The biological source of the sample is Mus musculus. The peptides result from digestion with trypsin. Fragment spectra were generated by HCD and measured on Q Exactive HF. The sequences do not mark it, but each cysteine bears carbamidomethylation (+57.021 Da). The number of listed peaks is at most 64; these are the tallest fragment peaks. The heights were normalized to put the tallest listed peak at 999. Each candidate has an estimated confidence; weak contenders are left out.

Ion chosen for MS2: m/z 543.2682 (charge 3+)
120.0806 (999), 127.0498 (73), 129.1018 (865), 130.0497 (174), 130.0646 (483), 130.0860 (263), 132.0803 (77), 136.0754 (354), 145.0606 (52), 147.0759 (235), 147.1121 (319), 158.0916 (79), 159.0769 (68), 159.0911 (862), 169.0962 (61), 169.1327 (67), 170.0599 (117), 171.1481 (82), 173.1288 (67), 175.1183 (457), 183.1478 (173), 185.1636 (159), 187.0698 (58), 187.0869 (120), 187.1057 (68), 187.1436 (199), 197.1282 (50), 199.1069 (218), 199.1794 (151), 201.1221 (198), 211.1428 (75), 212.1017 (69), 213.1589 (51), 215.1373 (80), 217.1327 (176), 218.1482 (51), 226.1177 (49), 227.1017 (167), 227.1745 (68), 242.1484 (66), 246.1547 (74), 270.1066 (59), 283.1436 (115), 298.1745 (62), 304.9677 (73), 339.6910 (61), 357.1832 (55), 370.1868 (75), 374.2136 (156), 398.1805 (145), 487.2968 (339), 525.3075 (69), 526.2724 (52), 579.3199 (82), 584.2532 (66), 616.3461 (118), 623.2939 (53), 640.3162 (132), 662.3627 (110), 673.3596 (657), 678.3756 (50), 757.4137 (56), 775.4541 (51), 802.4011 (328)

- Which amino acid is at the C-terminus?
  R, that is, arginine.

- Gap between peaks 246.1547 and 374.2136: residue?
  The spacing of 128.0589 matches glutamine (Q), whose residue mass is 128.0586.

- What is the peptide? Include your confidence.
  KNPGGWWEGELQAR
Confidence: firm

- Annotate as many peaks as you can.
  [(175.1183, "y1"), (246.1547, "y2"), (374.2136, "y3"), (487.2968, "y4"), (673.3596, "y6"), (802.4011, "y7"), (640.3162, "b6"), (158.0916, "y1-NH3"), (357.1832, "y3-NH3"), (226.1177, "b2-NH3"), (623.2939, "b6-NH3"), (212.1017, "PGG internal"), (398.1805, "PGGW internal"), (159.0911, "Imm-W")]

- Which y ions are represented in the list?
  y1, y2, y3, y4, y6 and y7.

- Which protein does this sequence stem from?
  Intersectin-1 (Itsn1, Q9Z0R4), residues 1099 to 1112.

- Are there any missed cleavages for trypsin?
  Yes, 1; the enzyme did not cut after K1.

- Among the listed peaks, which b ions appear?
  b6.